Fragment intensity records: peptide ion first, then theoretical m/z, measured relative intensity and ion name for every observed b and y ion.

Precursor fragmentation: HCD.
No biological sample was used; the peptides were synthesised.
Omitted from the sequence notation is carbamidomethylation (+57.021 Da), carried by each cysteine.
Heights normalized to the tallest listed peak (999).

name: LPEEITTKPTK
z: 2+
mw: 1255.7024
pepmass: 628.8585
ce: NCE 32
# Mass INTENSITY ion
147.113 110 y1
211.144 100 b2
248.160 30 y2
340.187 60 b3
345.213 250 y3
459.269 20 y8²⁺
469.229 160 b4
473.308 50 y4
523.790 40 y9²⁺
572.316 999 y10²⁺
574.356 60 y5
582.313 50 b5
675.404 230 y6
683.361 10 b6
788.488 130 y7
912.504 20 b8
917.530 190 y8
1046.573 210 y9
1143.626 100 y10
//

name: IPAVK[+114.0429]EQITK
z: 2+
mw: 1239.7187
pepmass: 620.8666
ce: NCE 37
# Mass INTENSITY ion
147.113 320 y1
211.144 190 b2
248.160 509 y2
282.181 130 b3
361.245 120 y3
480.280 80 y7²⁺
489.303 170 y4
515.798 40 y8²⁺
564.325 999 y9²⁺
618.346 280 y5
860.484 490 y6
880.489 260 b7
959.552 450 y7
1030.589 629 y8
1127.642 230 y9
//

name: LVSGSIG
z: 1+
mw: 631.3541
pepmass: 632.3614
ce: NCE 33
# Mass INTENSITY ion
189.123 539 y2
213.160 999 b2
276.155 170 y3
300.192 250 b3
333.177 80 y4
357.213 130 b4
420.209 180 y5
444.245 390 b5
519.277 30 y6
557.329 40 b6
//

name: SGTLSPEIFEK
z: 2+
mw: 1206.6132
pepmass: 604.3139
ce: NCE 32
# Mass INTENSITY ion
145.061 90 b2
147.113 130 y1
246.108 529 b3
276.155 100 y2
359.193 50 b4
381.705 160 y6²⁺
423.224 430 y3
425.221 40 y7²⁺
446.225 60 b5
536.308 210 y4
665.350 60 y5
762.403 999 y6
849.435 979 y7
962.519 240 y8
1063.567 30 y9
1120.589 10 y10
//

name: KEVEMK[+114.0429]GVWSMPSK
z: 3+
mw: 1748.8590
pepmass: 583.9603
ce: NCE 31
# Mass INTENSITY ion
147.113 100 y1
234.145 120 y2
258.145 50 b2
331.198 969 y3
357.213 130 b3
368.178 70 y6²⁺
417.713 10 y7²⁺
430.221 70 b6²⁺
458.731 20 b7²⁺
462.238 210 y4
486.256 170 b4
508.266 30 b8²⁺
549.270 470 y5
567.292 60 y9²⁺
601.305 60 b9²⁺
617.296 240 b5
632.812 50 y10²⁺
644.821 30 b10²⁺
710.342 10 b11²⁺
735.349 999 y6
746.868 20 y12²⁺
802.384 70 b13²⁺
834.418 130 y7
859.434 120 b6
891.439 410 y8
916.456 100 b7
1015.524 110 b8
1133.577 20 y9
//

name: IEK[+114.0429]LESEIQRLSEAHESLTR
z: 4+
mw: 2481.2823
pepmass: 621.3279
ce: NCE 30
# Mass INTENSITY ion
175.119 60 y1
243.134 320 b2
371.696 110 y6²⁺
389.251 30 y3
407.214 190 y7²⁺
407.719 60 b6²⁺
476.283 200 y4
485.272 310 b3
513.946 90 y13³⁺
514.282 50 b12³⁺
515.252 100 y9²⁺
556.960 30 y14³⁺
557.297 30 b13³⁺
585.971 210 y15³⁺
592.812 160 b9²⁺
598.356 50 b4
605.325 330 y5
626.662 50 b15³⁺
628.985 430 y16³⁺
649.844 30 y11²⁺
666.680 919 y17³⁺
669.676 60 b16³⁺
713.873 60 y12²⁺
727.398 70 b5
742.384 120 y6
747.393 999 y18³⁺
770.416 90 y13²⁺
770.920 80 b12²⁺
790.407 370 y19³⁺
813.421 40 y7
814.430 50 b6
834.937 60 y14²⁺
835.441 90 b13²⁺
870.960 60 b14²⁺
878.453 380 y15²⁺
942.974 310 y16²⁺
943.473 340 b7
999.516 150 y17²⁺
//

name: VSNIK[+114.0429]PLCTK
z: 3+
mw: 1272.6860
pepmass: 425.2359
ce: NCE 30
# Mass INTENSITY ion
147.113 80 y1
187.108 110 b2
248.160 60 y2
301.151 170 b3
309.668 80 y5²⁺
328.690 20 b5²⁺
408.191 250 y3
414.235 70 b4
430.737 50 y6²⁺
521.275 110 y4
544.300 20 y8²⁺
618.328 999 y5
656.373 20 b5
860.466 70 y6
973.550 20 y7
//

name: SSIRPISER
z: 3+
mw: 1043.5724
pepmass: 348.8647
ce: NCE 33
# Mass INTENSITY ion
175.071 100 b2
175.119 629 y1
222.632 20 b4²⁺
271.158 20 b5²⁺
301.169 90 y5²⁺
304.162 40 y2
379.219 200 y6²⁺
391.194 350 y3
435.761 629 y7²⁺
444.257 90 b4
479.277 849 y8²⁺
504.278 120 y4
601.330 999 y5
654.393 40 b6
//

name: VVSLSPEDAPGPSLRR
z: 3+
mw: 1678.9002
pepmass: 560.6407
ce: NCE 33
# Mass INTENSITY ion
175.119 150 y1
199.144 190 b2
286.176 70 b3
343.209 20 y6²⁺
391.735 60 y7²⁺
427.254 749 y8²⁺
484.767 70 y9²⁺
549.289 20 y10²⁺
597.815 400 y11²⁺
641.331 400 y12²⁺
697.873 140 y13²⁺
741.389 999 y14²⁺
790.923 90 y15²⁺
853.500 80 y8
1052.526 10 b11
1194.623 20 y11
//

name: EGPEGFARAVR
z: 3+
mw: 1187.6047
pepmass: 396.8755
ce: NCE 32
# Mass INTENSITY ion
175.119 130 y1
187.071 10 b2
251.166 20 y4²⁺
274.187 20 y2
284.124 40 b3
286.685 60 y5²⁺
345.224 70 y3
360.219 80 y6²⁺
388.730 999 y7²⁺
453.251 619 y8²⁺
501.778 200 y9²⁺
530.288 100 y10²⁺
//

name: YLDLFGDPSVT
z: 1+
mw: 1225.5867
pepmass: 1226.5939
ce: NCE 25
# Mass INTENSITY ion
219.134 20 y2
277.155 30 b2
392.182 260 b3
403.219 669 y4
505.266 180 b4
518.246 110 y5
575.267 100 y6
652.334 280 b5
709.356 60 b6
722.336 210 y7
824.383 999 b7
835.420 90 y8
921.435 30 b8
950.447 60 y9
1008.467 140 b9
1063.531 10 y10
1107.536 380 b10
//

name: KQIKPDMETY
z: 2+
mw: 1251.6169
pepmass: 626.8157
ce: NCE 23
# Mass INTENSITY ion
182.081 180 y1
257.161 50 b2
283.129 470 y2
370.245 300 b3
412.171 30 y3
421.234 30 b7²⁺
485.755 260 b8²⁺
498.340 300 b4
536.279 999 b9²⁺
543.212 60 y4
562.768 20 y9²⁺
710.420 140 b6
755.292 370 y6
841.460 100 b7
883.387 160 y7
970.503 500 b8
996.471 250 y8
1071.550 80 b9
1124.529 350 y9
//